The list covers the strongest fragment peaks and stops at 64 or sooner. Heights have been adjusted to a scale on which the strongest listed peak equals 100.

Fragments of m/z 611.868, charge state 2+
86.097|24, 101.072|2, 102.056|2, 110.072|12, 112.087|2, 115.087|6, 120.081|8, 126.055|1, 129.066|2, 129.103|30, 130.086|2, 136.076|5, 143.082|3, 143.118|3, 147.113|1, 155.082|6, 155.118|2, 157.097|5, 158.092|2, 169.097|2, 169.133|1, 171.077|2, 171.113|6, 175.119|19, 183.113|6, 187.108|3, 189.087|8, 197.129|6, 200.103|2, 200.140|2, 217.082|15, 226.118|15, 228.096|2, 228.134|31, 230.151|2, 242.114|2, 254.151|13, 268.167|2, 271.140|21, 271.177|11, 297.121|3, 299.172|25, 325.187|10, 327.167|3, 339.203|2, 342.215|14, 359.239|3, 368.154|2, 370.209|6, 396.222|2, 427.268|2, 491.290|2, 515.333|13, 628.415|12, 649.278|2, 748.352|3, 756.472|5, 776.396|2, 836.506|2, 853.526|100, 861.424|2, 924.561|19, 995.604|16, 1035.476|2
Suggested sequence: AGVAAPQIGVALR - 99%
Modifications: none
Formula: C54H95N17O15
Intensity explained: 71%
Bonds covered: 9 of 12
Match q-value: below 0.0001
From protein: Peptide deformylase (def_1, A0A4Y4B7N2)
Protein positions: 45-57
Precursor neutral mass: 1221.721 Da
Matched peaks: y1 175.12, y3 359.24, y5 515.33, y6 628.42, y7 756.47, y8 853.53, y8++ 427.27, y9 924.56, y10 995.60, b2 129.07, b3 228.13, b4 299.17, b5 370.21, y1-NH3 158.09, y2-NH3 271.18, y3-NH3 342.22, y8-NH3 836.51, a2 101.07, a3 200.14, int. AA-CO 115.09, int. GV-CO 129.10, int. AA 143.08, int. VA-CO 143.12, int. GV 157.10, int. AP 169.10, int. VA 171.11, int. PQ 226.12, int. PQI 339.20, int. PQIG 396.22, immonium L/I 86.10, immonium R-NH3 112.09

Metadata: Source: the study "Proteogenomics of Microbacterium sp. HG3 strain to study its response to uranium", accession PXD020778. The sample was prepared from Microbacterium sp. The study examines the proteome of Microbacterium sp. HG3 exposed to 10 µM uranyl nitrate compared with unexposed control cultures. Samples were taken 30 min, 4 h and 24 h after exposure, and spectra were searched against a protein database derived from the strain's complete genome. Sample details: strain: HG3. The proteins underwent trypsin digestion. Data acquired on Q Exactive HF.